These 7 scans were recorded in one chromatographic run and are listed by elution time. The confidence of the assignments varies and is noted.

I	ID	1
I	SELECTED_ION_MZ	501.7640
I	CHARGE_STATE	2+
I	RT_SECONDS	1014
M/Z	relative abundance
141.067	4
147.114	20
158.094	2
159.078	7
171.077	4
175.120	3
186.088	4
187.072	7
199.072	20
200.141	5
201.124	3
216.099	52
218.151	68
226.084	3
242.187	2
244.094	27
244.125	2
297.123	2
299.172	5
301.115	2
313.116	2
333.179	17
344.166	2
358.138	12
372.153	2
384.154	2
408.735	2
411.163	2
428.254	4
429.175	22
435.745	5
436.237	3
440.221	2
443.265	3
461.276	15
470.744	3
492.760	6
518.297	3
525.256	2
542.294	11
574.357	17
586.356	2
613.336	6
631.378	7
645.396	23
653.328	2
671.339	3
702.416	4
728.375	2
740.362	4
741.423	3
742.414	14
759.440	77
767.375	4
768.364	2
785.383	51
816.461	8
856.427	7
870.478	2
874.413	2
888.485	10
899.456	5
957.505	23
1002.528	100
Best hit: (cam)-GENALKDAK, fair
Fragment assignments: 147.114: y1, 218.151: y2, 333.179: y3, 461.276: y4, 574.357: y5, 645.396: y6, 759.440: y7, 888.485: y8, 244.094: b2, 358.138: b3, 429.175: b4, 785.383: b7, 856.427: b8, 200.141: y2-H2O, 201.124: y2-NH3, 443.265: y4-H2O, 741.423: y7-H2O, 742.414: y7-NH3, 870.478: y8-H2O, 435.745: y8-H2O^2+, 226.084: b2-H2O, 411.163: b4-H2O, 653.328: b6-NH3, 767.375: b7-H2O, 768.364: b7-NH3, 216.099: a2, 492.760: precursor-H2O^2+, 1002.528: precursor, 158.094: internal NA-CO, 159.078: internal DA-CO, 186.088: internal NA, 187.072: internal DA, 242.187: internal LK, 299.172: internal NAL, 428.254: internal ALKD

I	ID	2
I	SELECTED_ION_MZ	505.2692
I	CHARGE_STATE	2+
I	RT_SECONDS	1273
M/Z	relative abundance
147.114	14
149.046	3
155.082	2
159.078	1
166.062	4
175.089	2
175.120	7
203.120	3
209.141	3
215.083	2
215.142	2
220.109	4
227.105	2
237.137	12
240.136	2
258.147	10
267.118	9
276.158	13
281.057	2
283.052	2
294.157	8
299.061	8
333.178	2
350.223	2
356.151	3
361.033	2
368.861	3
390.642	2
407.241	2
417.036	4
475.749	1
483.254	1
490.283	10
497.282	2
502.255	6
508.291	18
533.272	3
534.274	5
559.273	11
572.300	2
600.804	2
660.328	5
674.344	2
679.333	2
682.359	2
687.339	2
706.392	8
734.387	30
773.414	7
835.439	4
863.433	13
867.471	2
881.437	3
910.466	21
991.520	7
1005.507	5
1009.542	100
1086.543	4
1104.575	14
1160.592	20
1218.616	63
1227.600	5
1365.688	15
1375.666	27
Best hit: unassigned

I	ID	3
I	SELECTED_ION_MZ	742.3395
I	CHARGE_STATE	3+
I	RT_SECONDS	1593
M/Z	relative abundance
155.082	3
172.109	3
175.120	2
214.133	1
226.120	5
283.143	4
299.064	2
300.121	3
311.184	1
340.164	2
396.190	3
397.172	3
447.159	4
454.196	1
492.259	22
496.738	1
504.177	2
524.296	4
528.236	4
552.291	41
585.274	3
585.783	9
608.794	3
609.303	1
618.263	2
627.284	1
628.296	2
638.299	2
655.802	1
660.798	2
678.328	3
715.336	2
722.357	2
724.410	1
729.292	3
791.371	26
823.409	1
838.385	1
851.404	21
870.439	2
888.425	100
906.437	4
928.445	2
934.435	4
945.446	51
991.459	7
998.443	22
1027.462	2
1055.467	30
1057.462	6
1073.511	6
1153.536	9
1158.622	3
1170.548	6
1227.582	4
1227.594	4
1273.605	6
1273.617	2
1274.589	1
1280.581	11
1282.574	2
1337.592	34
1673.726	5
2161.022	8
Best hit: RGPP(ox)GAP(ox)GEM(ox)GPQGPP(ox)GEP(ox)GFR, fair
Fragment assignments: 175.120: y1, 492.259: y4, 678.328: y6, 791.371: y7, 396.190: y7^2+, 888.425: y8, 945.446: y9, 1073.511: y10, 1170.548: y11, 585.783: y11^2+, 1227.582: y12, 1673.726: y16, 214.133: b2, 311.184: b3, 552.291: b6, 722.357: b8, 851.404: b9, 998.443: b10, 1055.467: b11, 528.236: b11^2+, 1280.581: b13, 1337.592: b14, 1153.536: y11-NH3, 991.459: b11-CH4SO, 1273.605: b14-CH4SO, 660.798: b14-NH3^2+, 524.296: a6, 823.409: a9, 1027.462: a11, 155.082: internal GP, 226.120: internal PQ, 283.143: internal GPQ, 300.121: internal P(ox)GE, 340.164: internal GPQG, 397.172: internal PP(ox)GE, 447.159: internal P(ox)GEM(ox), 504.177: internal P(ox)GEM(ox)G

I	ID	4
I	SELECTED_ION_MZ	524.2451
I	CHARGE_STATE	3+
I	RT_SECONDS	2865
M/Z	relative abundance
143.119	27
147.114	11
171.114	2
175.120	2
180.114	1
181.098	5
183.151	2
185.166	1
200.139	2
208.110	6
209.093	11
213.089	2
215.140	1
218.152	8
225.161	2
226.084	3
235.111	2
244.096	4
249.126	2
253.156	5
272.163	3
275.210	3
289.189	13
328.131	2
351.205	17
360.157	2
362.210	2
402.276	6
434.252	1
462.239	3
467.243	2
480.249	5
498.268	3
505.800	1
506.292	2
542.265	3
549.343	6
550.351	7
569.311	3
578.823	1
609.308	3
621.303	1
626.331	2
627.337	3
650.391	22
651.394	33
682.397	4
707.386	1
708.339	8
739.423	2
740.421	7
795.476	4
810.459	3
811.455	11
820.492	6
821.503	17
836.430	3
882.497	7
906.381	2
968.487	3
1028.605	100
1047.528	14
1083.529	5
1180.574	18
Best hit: ENFPN(deam)FLSAC(cam)DKK, good
Share of listed intensity explained: 13%
Fragment assignments: 147.114: y1, 275.210: y2, 621.303: y5, 708.339: y6, 968.487: y8, 1083.529: y9, 542.265: y9^2+, 1180.574: y10, 244.096: b2, 226.084: b2-H2O

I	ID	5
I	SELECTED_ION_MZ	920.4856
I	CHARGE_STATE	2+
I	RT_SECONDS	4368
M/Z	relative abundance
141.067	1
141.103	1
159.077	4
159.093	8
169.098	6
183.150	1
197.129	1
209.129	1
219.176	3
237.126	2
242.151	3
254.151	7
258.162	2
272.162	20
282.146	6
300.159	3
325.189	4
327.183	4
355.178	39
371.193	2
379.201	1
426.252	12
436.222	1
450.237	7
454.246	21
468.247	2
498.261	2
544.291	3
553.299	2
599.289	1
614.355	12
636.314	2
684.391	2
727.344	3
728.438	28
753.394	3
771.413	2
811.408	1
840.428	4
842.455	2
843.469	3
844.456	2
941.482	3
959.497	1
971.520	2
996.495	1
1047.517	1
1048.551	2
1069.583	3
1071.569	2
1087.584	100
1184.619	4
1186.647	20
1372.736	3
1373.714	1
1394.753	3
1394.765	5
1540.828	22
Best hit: (cam)-EIPAWVPFDPAAQITK, speculative
Fragment assignments: 728.438: y7, 843.469: y8, 1087.584: y10, 544.291: y10^2+, 1186.647: y11, 1372.736: y12, 1540.828: y14, 300.159: b2, 468.247: b4, 753.394: b6, 614.355: y6-NH3, 1069.583: y10-H2O, 282.146: b2-H2O, 379.201: b3-H2O, 450.237: b4-H2O, 636.314: b5-H2O, 159.077: a1, 272.162: a2, 141.103: internal PA-CO, 169.098: internal PA, 197.129: internal VP, 242.151: internal QI, 355.178: internal PAW, 454.246: internal PAWV, 599.289: internal PFDPAA, 159.093: immonium W

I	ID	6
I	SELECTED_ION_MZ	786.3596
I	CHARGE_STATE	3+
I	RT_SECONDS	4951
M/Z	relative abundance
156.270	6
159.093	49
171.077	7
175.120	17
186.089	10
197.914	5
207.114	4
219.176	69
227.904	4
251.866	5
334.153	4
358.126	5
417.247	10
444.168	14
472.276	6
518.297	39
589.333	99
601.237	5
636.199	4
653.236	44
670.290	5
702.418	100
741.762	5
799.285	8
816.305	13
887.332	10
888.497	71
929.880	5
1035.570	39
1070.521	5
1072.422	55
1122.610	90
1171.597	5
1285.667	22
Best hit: (cam)-GTC(cam)NYYANAYSFWLATIER, fair
Fragment assignments: 175.120: y1, 417.247: y3, 518.297: y4, 589.333: y5, 702.418: y6, 888.497: y7, 1035.570: y8, 1122.610: y9, 1285.667: y10, 653.236: b5, 816.305: b6, 887.332: b7, 1072.422: b9, 358.126: b3-H2O, 799.285: b6-NH3, 186.089: internal AN, 159.093: immonium W

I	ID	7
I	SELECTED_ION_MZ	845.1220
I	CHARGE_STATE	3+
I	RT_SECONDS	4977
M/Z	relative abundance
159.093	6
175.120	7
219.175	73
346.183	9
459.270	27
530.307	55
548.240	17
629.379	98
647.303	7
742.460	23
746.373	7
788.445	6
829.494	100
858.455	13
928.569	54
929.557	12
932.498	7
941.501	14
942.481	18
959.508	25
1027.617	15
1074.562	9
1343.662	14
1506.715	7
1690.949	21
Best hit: N(deam)SITLTNLTPGTEYVVSIVALNGR, tentative / NSITLTN(deam)LTPGTEYVVSIVALNGR, speculative
The fragments leave the site open.
Fragment assignments for the first candidate: 175.120: y1, 346.183: y3, 459.270: y4, 530.307: y5, 629.379: y6, 742.460: y7, 829.494: y8, 928.569: y9, 1027.617: y10, 858.455: b8, 959.508: b9, 1343.662: b13, 1506.715: b14, 941.501: b9-H2O, 942.481: b9-NH3, 548.240: internal PGTEY, 647.303: internal PGTEYV

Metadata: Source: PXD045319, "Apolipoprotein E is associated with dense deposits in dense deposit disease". The sample was sourced from Homo sapiens. Recorded for this sample: material: laser-microdissected glomeruli (FFPE kidney biopsy); clinical group: C3 glomerulonephritis. For digestion, trypsin was used.